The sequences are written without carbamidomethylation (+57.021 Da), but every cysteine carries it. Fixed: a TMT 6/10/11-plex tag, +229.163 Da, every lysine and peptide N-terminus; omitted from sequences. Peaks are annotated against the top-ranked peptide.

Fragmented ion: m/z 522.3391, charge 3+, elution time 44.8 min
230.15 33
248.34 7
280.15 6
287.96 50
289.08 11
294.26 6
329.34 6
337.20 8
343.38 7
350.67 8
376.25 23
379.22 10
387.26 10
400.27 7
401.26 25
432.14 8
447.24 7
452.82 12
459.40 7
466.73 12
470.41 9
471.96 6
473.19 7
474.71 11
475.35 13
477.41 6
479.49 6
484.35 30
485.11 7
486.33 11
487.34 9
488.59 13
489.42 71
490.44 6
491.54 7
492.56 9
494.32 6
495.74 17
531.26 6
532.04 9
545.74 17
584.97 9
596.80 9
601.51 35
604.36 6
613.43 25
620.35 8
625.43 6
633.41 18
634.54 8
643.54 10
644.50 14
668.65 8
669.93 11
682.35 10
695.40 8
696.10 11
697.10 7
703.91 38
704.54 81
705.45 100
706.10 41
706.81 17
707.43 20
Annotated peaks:
376.25	y1
475.35	y2
633.41	y4
401.26	b3++
466.73	b4++
545.74	b6++
634.54	y4 M+1
Proposed peptide: KLTMGTVK (99%)
Modified residues: only the fixed ones
Elemental formula: C62[13C]12H132N13[15N]3O17S
Calculated mass: 1563.9991 Da
Share of listed intensity explained: 11%
Bond coverage: 4 of 7
From protein: Methyltransferase (PECAL_1P09200, A0A8J2WQ70)
Residues: 380-387
Taxon: Pelagomonas calceolata
Order taken from the database: K1-T3, G5-T6

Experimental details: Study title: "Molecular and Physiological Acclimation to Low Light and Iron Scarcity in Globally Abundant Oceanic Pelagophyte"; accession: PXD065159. The biological material was derived from Pelagomonas calceolata. Sample details: strain: CCMP1756; material: cells; medium: Aquil synthetic seawater; mixed conditions: iron replete, deplete and resupply at high and low light, day and night, plus pooled reference; fraction: 4. The enzyme used for digestion was trypsin. The fragmentation method was CID, and the measurements were made on LTQ Orbitrap Velos. The fragment scans are low resolution (about ±0.5 m/z).